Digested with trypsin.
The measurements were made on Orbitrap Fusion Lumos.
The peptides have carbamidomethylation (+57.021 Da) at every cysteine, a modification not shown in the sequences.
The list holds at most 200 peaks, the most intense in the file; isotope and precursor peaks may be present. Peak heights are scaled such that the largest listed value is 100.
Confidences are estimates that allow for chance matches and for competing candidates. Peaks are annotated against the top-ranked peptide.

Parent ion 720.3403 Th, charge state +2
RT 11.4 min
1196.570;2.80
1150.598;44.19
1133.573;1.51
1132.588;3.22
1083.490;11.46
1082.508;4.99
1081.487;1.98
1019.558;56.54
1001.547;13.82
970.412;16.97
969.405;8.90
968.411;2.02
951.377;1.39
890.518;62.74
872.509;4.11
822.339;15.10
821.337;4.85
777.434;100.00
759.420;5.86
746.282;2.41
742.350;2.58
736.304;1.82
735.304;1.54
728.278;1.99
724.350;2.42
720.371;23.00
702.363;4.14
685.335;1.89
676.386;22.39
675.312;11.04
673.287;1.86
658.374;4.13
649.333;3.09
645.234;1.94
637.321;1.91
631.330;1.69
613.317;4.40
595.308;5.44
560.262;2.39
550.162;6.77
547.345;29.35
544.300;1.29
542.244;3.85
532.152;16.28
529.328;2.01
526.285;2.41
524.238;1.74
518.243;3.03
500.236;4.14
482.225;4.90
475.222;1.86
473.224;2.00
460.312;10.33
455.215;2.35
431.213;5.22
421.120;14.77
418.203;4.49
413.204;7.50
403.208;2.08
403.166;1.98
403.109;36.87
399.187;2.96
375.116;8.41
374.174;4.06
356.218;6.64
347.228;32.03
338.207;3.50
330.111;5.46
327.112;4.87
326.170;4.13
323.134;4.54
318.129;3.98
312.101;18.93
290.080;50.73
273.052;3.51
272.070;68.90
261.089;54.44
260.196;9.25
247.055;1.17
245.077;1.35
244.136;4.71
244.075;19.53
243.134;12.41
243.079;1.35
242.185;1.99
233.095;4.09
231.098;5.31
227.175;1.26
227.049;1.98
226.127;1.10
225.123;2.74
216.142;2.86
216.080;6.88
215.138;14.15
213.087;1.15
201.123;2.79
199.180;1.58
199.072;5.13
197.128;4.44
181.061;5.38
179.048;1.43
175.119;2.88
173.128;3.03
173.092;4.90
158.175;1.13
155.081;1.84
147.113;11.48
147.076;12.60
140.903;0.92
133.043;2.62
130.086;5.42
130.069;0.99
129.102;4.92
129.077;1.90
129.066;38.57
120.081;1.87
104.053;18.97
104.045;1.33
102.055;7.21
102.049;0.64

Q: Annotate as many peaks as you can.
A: 147.113 -> y1 +K | 260.196 -> y2 +L | 347.228 -> y3 +S | 460.312 -> y4 +L | 547.345 -> y5 +S | 676.386 -> y6 +E | 777.434 -> y7 +T | 890.518 -> y8 +I | 1019.558 -> y9 +E | 1150.598 -> y10 +M | 290.080 -> b2 +EC | 421.120 -> b3 +M | 550.162 -> b4 +E | 129.102 -> y1-H2O | 130.086 -> y1-NH3 | 242.185 -> y2-H2O | 529.328 -> y5-H2O | 658.374 -> y6-H2O | 759.420 -> y7-H2O | 872.509 -> y8-H2O | 1001.547 -> y9-H2O | 1132.588 -> y10-H2O | 1133.573 -> y10-NH3 | 272.070 -> b2-H2O | 403.109 -> b3-H2O | 532.152 -> b4-H2O | 645.234 -> b5-H2O | 746.282 -> b6-H2O | 102.055 -> a1 | 173.128 -> int SL-CO | 197.128 -> int IT-H2O | 201.123 -> int SL | 213.087 -> int TE-H2O | 215.138 -> int IT | 225.123 -> int EI-H2O | 231.098 -> int TE | 233.095 -> int ME-CO | 243.079 -> int ME-H2O | 243.134 -> int EI | 261.089 -> int ME | 318.129 -> int TES | 374.174 -> int MEI | 431.213 -> int ITES | 473.224 -> int EITE | 475.222 -> int MEIT | 104.053 -> Imm-M | 133.043 -> Imm-C(cam) | 216.142 -> int IT iso1 | 244.136 -> int EI iso1

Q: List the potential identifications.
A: {"ECMEITESLSLK": "99%"}

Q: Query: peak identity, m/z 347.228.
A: It is y3 at m/z 347.228: the last 3 residues (SLK), charge 1+.

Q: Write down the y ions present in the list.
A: y1, y2, y3, y4, y5, y6, y7, y8, y9 and y10.